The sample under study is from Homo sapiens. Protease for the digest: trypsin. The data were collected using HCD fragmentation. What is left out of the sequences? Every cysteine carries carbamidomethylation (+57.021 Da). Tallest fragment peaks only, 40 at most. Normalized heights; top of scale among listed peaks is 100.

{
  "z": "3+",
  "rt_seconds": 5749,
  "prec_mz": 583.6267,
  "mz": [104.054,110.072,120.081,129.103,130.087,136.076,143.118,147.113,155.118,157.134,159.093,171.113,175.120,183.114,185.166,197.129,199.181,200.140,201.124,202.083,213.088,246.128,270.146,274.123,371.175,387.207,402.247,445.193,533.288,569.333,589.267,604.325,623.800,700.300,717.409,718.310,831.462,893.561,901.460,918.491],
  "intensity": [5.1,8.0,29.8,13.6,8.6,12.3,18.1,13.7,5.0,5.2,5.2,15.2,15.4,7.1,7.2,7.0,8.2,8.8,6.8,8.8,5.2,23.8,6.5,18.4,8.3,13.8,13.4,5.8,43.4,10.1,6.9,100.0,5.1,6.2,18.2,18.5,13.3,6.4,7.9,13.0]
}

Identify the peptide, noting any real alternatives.
CLLSDELSNIAMQVR
Certainty: 0.99
Close rivals: -

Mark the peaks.
immonium M at 104.054, y_1 at 175.120, internal LS-H2O at 183.114, internal LS at 201.124, internal SN at 202.083, a_2 at 246.128, b_2 at 274.123, b_3 at 387.207, y_3 at 402.247, internal LSDE at 445.193, y_4 at 533.288, b_5 at 589.267, y_5 at 604.325, b_6-H2O at 700.300, y_6 at 717.409, b_6 at 718.310, y_8-NH3 at 901.460, y_8 at 918.491

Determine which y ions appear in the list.
y1, y3, y4, y5, y6 and y8.

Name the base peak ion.
The ion y_5 accounts for m/z 604.325: the last 5 residues (AMQVR), charge 1+.

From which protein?
All trans-polyprenyl-diphosphate synthase PDSS2 (PDSS2, Q86YH6), residues 71 to 85.

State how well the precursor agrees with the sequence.
Error in ppm: -0.8 (calculated m/z 583.6272).